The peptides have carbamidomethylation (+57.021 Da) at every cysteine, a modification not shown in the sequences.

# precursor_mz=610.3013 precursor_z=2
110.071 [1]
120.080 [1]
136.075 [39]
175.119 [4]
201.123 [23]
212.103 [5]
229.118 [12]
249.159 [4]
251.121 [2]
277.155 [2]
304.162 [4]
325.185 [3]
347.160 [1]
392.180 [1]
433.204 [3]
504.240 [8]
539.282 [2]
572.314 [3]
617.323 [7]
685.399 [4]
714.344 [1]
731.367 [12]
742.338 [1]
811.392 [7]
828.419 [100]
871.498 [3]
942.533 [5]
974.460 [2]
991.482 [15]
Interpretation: DLYPNLAEER (99%)
Calculated monoisotopic mass: 1218.5881 Da; Error: -0.0 ppm; Cleavages seen: 8 of 9; Observed mass: 1218.588 Da
Ions assigned: immonium Y = 136.075; y1 = 175.119; a2 = 201.123; int PN = 212.103; b2 = 229.118; int LY-CO = 249.159; int LY = 277.155; y2 = 304.162; int PNL = 325.185; b3 = 392.180; y3 = 433.204; y4 = 504.240; y5 = 617.323; y6-NH3 = 714.344; y6 = 731.367; y7-NH3 = 811.392; y7 = 828.419; y8-NH3 = 974.460; y8 = 991.482

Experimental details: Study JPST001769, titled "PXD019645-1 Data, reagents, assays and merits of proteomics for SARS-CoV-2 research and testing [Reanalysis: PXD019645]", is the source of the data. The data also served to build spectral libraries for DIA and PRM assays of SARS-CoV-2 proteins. For digestion, trypsin was used. Instrument = Orbitrap Fusion Lumos.